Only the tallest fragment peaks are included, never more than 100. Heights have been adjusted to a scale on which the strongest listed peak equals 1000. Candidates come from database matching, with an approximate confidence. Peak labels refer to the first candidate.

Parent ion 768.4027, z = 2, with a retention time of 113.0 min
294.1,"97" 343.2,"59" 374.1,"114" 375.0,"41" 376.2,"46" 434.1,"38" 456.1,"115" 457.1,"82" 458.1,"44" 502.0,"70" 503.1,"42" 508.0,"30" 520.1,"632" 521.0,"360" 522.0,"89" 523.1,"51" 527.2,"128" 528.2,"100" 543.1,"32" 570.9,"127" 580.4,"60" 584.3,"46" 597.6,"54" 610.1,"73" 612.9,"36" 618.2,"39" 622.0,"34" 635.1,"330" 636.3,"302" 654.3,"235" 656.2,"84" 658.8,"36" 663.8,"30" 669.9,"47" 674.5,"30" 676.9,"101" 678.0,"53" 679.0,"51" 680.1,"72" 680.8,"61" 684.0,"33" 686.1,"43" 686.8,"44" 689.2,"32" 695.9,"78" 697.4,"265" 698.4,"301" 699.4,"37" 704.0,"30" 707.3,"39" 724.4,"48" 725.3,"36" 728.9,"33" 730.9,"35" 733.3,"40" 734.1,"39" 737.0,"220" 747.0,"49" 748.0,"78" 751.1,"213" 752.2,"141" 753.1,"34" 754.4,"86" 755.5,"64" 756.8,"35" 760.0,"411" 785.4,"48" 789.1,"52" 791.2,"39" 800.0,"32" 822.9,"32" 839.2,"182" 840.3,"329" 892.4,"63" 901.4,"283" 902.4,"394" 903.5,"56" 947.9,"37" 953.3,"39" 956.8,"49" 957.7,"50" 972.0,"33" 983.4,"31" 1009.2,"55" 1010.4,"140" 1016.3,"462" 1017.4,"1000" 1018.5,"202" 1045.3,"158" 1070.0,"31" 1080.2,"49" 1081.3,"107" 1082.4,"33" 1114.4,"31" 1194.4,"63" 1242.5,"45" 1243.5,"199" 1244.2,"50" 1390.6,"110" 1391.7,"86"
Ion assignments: 294.1 = y2 +M[+15.9949]Q, 520.1 = y4 +PE, 635.1 = y5 +D, 839.2 = y7 +GF, 1009.2 = y9 +GL, 343.2 = b1 +[+229.1629]-I, 456.1 = b2 +L, 527.2 = b3 +A, 584.3 = b4 +G, 697.4 = b5 +L, 754.4 = b6 +G, 901.4 = b7 +F, 1242.5 = b10 +DPE
Putative peptide: [+229.1629]-ILAGLGFDPEM[+15.9949]Q
Posterior probability: 99%
Precursor mass error: +0.3 ppm
Intensity explained: 21%
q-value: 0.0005
Protein's organism: Homo sapiens
Order not fixed by the main ion series: P9-E10, M11-Q12

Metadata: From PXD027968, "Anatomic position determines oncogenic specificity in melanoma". The sample under study is from Homo sapiens. Sample details: strain: WM3918; material: melanoma cells; genotype: CRKL overexpression; extract: anti-V5 immunoprecipitation; multiplexed groups: V5-tagged CRKL bait (6 replicates) and untagged CRKL control (5 replicates). Peptides were generated by digestion with trypsin. The measurements used Orbitrap Fusion Lumos as the mass spectrometer and CID for fragmentation. The fragment scans are low resolution (about ±0.5 m/z).